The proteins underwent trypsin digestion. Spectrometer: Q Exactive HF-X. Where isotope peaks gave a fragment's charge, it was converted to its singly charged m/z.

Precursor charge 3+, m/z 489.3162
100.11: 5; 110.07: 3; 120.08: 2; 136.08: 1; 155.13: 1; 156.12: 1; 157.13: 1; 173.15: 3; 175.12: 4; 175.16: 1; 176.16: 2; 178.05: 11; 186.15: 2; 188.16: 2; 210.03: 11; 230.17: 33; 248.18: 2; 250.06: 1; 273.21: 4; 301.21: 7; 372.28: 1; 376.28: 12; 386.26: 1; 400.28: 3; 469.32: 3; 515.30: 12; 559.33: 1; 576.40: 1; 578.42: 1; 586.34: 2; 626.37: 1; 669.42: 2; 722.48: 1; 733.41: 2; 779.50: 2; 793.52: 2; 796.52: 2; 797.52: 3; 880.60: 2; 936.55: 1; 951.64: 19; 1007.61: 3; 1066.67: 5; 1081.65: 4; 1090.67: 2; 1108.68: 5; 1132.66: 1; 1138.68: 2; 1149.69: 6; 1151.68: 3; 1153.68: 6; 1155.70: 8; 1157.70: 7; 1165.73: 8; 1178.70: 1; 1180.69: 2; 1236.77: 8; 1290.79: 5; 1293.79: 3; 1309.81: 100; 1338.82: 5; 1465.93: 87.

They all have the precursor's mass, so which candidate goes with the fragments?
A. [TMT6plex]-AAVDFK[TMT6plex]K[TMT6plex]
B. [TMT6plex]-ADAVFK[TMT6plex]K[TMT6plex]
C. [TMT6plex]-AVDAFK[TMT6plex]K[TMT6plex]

C, that is, [TMT6plex]-AVDAFK[TMT6plex]K[TMT6plex].

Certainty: 99%
Marked peaks:
376.28  y1 +K[TMT6plex]
880.60  y3 +FK[TMT6plex]
951.64  y4 +A
1066.67  y5 +D
1165.73  y6 +V
301.21  b1 +[TMT6plex]-A
400.28  b2 +V
515.30  b3 +D
586.34  b4 +A
733.41  b5 +F
1090.67  b6 +K[TMT6plex]
273.21  a1
372.28  a2
1465.93  parent
120.08  F immonium
230.17  whole tag